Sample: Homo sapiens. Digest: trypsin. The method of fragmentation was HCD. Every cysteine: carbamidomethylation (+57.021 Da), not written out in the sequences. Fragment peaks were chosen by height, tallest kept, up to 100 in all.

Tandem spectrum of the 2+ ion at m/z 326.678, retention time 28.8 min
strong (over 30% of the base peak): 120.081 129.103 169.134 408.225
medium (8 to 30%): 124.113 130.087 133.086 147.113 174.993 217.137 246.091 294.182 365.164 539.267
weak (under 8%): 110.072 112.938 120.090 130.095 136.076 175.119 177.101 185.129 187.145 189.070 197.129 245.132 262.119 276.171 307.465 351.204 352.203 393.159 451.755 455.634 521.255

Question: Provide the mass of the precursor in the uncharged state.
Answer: Neutral mass = 2 × (m/z − 1.00728) = 651.341 Da.

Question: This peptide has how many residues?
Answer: Peptide length = 6 residues.

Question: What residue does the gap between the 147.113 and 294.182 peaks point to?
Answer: The distance between the peaks is 147.069, which fits the residue mass of phenylalanine (F), 147.068.

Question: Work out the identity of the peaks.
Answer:
* 408.23 = y4
* 129.10 = y1-H2O
* 120.08 = imm. F
* 539.27 = y5
* 147.11 = y1
* 217.14 = a2
* 130.09 = y1-NH3
* 294.18 = y2
* 246.09 = MGG internal
* 276.17 = y2-H2O
* 351.20 = y3
* 189.07 = MG internal
* 245.13 = b2
* 262.12 = GGF internal
* 393.16 = MGGF internal

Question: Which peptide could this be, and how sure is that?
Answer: LMGGFK
Chance of being right: 0.95
Also possible: none

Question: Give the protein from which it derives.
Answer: Lysine-rich nucleolar protein 1 (KNOP1, Q1ED39), residues 379 to 384 (not unique: other genes encoding it, 1).

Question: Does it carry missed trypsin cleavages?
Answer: None.